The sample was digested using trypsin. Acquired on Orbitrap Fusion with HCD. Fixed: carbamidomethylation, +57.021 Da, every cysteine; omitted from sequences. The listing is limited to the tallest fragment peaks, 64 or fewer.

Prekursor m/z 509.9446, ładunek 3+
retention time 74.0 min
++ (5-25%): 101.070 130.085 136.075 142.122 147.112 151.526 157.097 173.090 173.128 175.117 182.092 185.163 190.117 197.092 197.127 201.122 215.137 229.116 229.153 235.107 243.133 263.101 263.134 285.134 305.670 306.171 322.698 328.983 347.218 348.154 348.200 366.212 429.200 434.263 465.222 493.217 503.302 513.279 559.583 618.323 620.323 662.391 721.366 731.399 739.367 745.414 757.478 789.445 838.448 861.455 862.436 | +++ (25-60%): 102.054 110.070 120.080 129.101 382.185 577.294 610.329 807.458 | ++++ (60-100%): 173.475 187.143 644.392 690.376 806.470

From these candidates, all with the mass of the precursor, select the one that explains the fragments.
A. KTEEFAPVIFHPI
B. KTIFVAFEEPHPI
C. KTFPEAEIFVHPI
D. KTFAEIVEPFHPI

Answer: D (KTFAEIVEPFHPI).

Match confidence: confident
Fragment annotation: {"102.054": "Imm-E", "110.070": "Imm-H", "120.080": "Imm-F", "229.153": "y2", "305.670": "y5++", "348.154": "int FAE", "348.200": "y3-H2O", "366.212": "y3", "382.185": "int PFH", "513.279": "y4", "577.294": "b5", "610.329": "y5", "690.376": "b6", "721.366": "y6-H2O", "739.367": "y6", "789.445": "b7", "838.448": "y7"}